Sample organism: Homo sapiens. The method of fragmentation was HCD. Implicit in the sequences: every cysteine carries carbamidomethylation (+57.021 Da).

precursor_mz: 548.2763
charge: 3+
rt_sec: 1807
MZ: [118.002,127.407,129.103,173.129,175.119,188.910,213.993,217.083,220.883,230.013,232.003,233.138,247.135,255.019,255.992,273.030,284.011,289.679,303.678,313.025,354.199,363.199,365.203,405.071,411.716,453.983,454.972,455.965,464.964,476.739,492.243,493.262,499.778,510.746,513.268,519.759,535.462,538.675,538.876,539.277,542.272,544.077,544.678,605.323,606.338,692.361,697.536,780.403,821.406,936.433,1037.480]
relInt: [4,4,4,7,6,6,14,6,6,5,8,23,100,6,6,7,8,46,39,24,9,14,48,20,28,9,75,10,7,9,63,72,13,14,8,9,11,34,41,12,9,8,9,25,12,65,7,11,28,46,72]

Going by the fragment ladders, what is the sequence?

A precursor at m/z 548.2763 with charge 3+ means a neutral mass of 1641.807 Da.

y series, read from the C-terminus, starting from water plus a proton (19.018):
y1 175.119: +156.101 = R
y3 363.199: +188.080 = possibly G + M, or S + T
y4 492.243: +129.044 = E
y5 605.323: +113.080 = L/I
y6 692.361: +87.038 = S
y7 821.406: +129.045 = E
y8 936.433: +115.027 = D
y9 1037.480: +101.047 = T
The last y ion falls 605.33 short of MH+, which corresponds to a gap that this step does not resolve

b series, N-terminal end first, starting from the mass of a proton (1.007):
b(n) 365.203: +364.196 = a gap that this step does not resolve
b(n) 493.262: +128.059 = Q
b(n) 606.338: +113.076 = L/I

The steps fix (364.196 Da)QLTDESLE(188.080 Da)R, where a mass stands for residues that they leave open. Read L as L or I.

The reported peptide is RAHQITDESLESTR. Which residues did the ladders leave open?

Gap 364.196 -> RAH (364.197)
Gap 188.080 -> ST (188.080)
Total: 1641.807 Da calculated, 1641.807 Da from the precursor.

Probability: 99%
Fragment annotation:
ion	m/z
y1	175.119
internal TD	217.083
b4++	247.135
b5++	303.678
b6++	354.199
y3	363.199
b3	365.203
b7++	411.716
y4	492.243
b4	493.262
b9-H2O++	510.746
b9++	519.759
p-H2O+++	542.272
y5	605.323
b5	606.338
y6	692.361
y7	821.406
y8	936.433
y9	1037.480